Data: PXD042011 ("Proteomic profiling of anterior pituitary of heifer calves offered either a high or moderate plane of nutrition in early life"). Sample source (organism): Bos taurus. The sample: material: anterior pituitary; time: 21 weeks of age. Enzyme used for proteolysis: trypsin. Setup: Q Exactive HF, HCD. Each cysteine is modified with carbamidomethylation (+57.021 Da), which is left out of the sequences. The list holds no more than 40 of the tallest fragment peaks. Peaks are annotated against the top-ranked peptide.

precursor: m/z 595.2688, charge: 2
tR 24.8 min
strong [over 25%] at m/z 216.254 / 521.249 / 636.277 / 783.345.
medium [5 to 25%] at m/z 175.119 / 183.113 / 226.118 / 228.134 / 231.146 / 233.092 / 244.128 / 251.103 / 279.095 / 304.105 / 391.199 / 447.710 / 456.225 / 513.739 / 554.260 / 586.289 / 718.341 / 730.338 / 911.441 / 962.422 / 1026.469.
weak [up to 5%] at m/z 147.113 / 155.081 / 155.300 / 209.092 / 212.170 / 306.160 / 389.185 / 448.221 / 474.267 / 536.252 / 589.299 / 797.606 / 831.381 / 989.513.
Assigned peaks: y1 +R at 175.119, y2 +M at 306.160, y4 +TN at 521.249, y5 +D at 636.277, y6 +F at 783.345, y7 +K at 911.441, y7^2 at 456.225, y8 +D at 1026.469, y8^2 at 513.739, b2 +YD at 279.095, b4 +KF at 554.260, y7-NH3^2 at 447.710, b3-H2O at 389.185, b4-H2O at 536.252, a2 at 251.103, int. DK at 244.128, int. DKF at 391.199
Best match: YDKFDTNMR
Conf.: 99%
Other possibilities: n/a
Molecular formula: C51H76N14O17S; Share of listed intensity explained: 64%; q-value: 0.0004